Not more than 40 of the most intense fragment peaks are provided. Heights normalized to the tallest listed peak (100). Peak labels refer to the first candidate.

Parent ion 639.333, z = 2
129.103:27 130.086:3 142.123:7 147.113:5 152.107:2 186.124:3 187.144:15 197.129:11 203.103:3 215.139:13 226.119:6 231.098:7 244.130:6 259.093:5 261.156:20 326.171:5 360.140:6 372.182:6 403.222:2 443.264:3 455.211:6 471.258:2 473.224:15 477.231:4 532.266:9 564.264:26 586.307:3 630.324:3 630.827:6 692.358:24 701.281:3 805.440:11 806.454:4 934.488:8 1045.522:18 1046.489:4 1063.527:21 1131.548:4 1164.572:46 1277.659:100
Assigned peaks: 129.103 y1-H2O, 130.086 y1-NH3, 147.113 y1, 187.144 a2, 197.129 b2-H2O, 203.103 internal TE-CO, 215.139 b2, 231.098 internal TE, 244.130 y2-NH3, 259.093 internal EE, 261.156 y2, 326.171 b3-H2O, 360.140 internal TEE, 403.222 y7^2, 455.211 b4-H2O, 473.224 b4, 477.231 y4, 532.266 y9^2, 564.264 y5, 586.307 b5, 630.324 precursor-H2O^2, 692.358 y6, 805.440 y7, 934.488 y8, 1045.522 y9-H2O, 1063.527 y9, 1131.548 b10, 1164.572 y10, 1277.659 precursor
What it could be:
#1 LTEEIKSSENK (confidence 99%)
PTMs: none
Theoretical neutral mass: 1276.6511 Da
Backbone bonds with an ion: 9 of 10
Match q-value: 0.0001
Measured neutral mass: 1276.651 Da

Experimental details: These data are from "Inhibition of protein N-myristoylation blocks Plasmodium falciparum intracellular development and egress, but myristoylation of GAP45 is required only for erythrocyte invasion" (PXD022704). Species: Plasmodium falciparum 3D7. Experimental condition: strain: 3D7; material: schizont-stage parasites (saponin-lysed infected erythrocytes); treatment: vehicle (DMSO); time: 11 hours labelling, 34 to 45 hours post-invasion; medium: RPMI 1640 with Albumax II; extract: YnMyr-labelled proteins, neutravidin enriched. Digestion of the proteins employed trypsin. The instrument used was Q Exactive.